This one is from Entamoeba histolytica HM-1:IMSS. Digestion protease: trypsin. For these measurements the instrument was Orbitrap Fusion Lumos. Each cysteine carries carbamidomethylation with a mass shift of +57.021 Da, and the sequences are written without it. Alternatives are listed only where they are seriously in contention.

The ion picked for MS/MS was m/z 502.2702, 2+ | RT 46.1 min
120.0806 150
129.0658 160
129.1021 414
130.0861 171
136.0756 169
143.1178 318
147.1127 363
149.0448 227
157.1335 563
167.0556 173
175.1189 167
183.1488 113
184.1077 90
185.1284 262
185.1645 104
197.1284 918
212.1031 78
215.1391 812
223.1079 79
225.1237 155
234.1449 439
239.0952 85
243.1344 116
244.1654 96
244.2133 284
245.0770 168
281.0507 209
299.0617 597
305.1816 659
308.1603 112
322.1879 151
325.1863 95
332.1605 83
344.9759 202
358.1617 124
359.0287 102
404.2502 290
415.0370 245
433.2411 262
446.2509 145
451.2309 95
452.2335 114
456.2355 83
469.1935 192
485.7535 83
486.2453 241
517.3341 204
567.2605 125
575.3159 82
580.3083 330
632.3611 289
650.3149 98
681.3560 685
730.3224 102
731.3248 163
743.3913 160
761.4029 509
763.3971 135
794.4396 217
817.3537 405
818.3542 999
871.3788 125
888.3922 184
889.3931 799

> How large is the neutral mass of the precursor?
The neutral mass is 1002.526 Da, from (m/z − 1.00728) × 2.

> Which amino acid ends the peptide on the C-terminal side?
Lysine [K].

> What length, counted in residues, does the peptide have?
Residues: 9.

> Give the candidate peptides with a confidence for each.
EIEDLVASK
Probability correct: 0.99

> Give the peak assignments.
129.1021 [y1-H2O], 130.0861 [y1-NH3], 147.1127 [y1], 215.1391 [a2], 225.1237 [b2-H2O], 234.1449 [y2], 243.1344 [b2], 305.1816 [y3], 358.1617 [int. IED], 404.2502 [y4], 469.1935 [b4-H2O], 517.3341 [y5], 632.3611 [y6], 743.3913 [y7-H2O], 761.4029 [y7]